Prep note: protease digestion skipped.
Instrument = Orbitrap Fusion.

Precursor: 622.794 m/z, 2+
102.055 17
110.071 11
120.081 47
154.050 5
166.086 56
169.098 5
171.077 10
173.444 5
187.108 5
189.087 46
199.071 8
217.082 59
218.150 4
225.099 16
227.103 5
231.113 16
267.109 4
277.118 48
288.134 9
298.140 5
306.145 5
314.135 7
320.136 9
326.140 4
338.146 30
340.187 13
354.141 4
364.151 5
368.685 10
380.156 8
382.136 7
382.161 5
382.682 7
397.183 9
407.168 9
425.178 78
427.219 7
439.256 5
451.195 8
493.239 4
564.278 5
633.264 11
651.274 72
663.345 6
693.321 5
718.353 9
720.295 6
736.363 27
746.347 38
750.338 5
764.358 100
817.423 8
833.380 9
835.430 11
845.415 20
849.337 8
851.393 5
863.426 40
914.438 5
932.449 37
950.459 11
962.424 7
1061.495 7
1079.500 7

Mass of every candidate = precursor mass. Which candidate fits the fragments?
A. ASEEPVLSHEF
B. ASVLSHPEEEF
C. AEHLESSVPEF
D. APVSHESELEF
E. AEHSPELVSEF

Selected: E, AEHSPELVSEF. Looking at matched b and y ions, we get 3 for A, 3 for B, 4 for C, 4 for D and 11 for E.

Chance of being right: 99%
Fragment matches: [(102.06, "imm E"), (110.07, "imm H"), (120.08, "imm F"), (166.09, "y1"), (169.10, "int VS-H2O"), (187.11, "int VS"), (189.09, "int SE-CO"), (199.07, "int SE-H2O"), (217.08, "int SE"), (225.10, "int HS"), (227.10, "int PE"), (267.11, "int EH"), (277.12, "y2-H2O"), (314.14, "int SPE"), (320.14, "b3-H2O"), (326.14, "b6++"), (338.15, "b3"), (340.19, "int PEL"), (354.14, "int EHS"), (364.15, "y3-H2O"), (382.16, "y3"), (382.68, "b7++"), (397.18, "a4"), (407.17, "b4-H2O"), (425.18, "b4"), (427.22, "int SPEL"), (439.26, "int PELV"), (451.20, "int EHSP"), (633.26, "b6-H2O"), (651.27, "b6"), (736.36, "a7"), (746.35, "b7-H2O"), (764.36, "b7"), (835.43, "a8"), (845.42, "b8-H2O"), (863.43, "b8"), (932.45, "b9-H2O"), (950.46, "b9"), (1061.50, "b10-H2O"), (1079.50, "b10")]